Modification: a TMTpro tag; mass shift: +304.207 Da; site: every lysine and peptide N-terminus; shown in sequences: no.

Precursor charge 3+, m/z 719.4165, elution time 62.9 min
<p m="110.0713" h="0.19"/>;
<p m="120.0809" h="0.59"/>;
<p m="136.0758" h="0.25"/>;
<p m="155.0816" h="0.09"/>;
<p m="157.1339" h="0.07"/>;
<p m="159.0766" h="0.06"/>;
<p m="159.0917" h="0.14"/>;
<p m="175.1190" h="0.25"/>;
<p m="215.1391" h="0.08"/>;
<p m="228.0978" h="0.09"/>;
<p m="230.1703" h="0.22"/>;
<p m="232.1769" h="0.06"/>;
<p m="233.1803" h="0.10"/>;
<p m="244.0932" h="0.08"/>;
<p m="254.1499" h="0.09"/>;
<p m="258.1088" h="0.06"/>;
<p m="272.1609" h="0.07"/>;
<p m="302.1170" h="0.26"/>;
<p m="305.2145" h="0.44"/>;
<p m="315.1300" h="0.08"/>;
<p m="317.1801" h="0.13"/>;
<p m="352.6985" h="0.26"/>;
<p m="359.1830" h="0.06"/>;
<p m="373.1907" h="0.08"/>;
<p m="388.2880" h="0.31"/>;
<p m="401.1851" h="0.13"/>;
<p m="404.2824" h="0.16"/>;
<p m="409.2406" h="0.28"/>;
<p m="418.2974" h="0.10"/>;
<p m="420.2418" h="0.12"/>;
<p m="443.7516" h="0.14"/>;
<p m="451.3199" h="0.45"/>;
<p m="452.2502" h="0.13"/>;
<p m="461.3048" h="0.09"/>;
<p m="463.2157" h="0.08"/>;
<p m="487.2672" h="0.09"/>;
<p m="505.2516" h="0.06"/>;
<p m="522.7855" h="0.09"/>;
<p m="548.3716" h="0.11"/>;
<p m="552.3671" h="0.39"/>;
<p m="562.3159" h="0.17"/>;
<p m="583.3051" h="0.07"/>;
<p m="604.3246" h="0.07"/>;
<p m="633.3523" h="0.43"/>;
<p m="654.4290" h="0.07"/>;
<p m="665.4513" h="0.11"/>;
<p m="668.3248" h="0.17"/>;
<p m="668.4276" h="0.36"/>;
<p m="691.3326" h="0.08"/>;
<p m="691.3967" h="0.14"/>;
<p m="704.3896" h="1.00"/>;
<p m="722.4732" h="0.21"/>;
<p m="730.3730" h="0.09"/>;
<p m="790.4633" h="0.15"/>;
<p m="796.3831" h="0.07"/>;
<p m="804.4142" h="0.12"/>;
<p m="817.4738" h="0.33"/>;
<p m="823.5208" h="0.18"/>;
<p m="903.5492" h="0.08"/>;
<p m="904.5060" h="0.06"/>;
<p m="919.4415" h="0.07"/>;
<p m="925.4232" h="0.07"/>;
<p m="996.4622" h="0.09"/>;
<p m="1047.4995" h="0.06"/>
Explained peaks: 254.1499 -> ALS-H2O internal, 272.1609 -> ALS internal, 305.2145 -> cleaved tag, 420.2418 -> b1, 451.3199 -> y1, 552.3671 -> y2, 562.3159 -> b3, 633.3523 -> b4, 665.4513 -> y3, 704.3896 -> b5, 722.4732 -> y4, 817.4738 -> b6, 823.5208 -> y5, 904.5060 -> b7
Best candidate: DAAAALSSASALTGLTK
ID confidence: 0.99
Elemental formula: C81[13C]14H164N20[15N]4O31
Precursor error: -3.2 ppm
Intensity explained: 38%
From protein: Integrator complex subunit 1 (INTS1, Q8N201)
Location: 60-76
Protein's organism: Homo sapiens
Stretches of unproven order: S8-L12

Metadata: Species sampled: Homo sapiens. Conditions of this sample: strain: LNCaP; material: nuclear lysate. The sample was digested using trypsin. Peptides were fragmented with HCD and the spectra were recorded on Orbitrap Exploris 480.